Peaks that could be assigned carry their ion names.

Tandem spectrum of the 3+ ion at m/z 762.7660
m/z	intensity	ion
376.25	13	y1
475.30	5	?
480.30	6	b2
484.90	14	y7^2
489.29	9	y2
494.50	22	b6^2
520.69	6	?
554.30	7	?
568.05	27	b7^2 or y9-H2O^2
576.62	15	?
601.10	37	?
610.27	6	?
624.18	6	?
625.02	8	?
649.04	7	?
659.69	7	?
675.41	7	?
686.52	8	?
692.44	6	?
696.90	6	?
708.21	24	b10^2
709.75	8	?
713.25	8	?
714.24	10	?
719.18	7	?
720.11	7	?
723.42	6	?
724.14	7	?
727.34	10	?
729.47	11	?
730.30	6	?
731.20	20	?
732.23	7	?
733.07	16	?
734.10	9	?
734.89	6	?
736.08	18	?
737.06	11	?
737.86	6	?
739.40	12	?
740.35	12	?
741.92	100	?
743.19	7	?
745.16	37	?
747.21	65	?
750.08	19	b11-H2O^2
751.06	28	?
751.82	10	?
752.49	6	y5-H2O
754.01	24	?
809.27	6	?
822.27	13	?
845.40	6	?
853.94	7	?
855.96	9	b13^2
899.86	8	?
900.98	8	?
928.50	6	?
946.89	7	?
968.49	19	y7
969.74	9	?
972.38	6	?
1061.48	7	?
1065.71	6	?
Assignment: (tmt)-IHAC(cam)LYFIAPTGHSLK(tmt)
Conf.: high
Also possible: none found
Formula: C101[13C]8H170N24[15N]2O25S
Calculated monoisotopic mass: 2285.2760 Da
Matched intensity: 20%
Cleavages seen: 7 of 15
Protein: Septin-11 (SEPTIN11, Q9NVA2)

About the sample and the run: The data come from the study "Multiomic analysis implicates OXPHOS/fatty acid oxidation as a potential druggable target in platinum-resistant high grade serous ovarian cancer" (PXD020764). The biological material was derived from Homo sapiens. Recorded for this sample: material: cells; health: high grade serous ovarian cancer; extract: acetyl-lysine peptide enrichment (acetylome); multiplexed conditions: cell line pairs (platinum-sensitive and resistant), carboplatin 8 h, 24 h or vehicle, plus bridge channel. The digest was prepared with trypsin. Instrument: Orbitrap Fusion (fragmentation by CID). Low-resolution MS/MS; allow 0.5 m/z on fragment masses.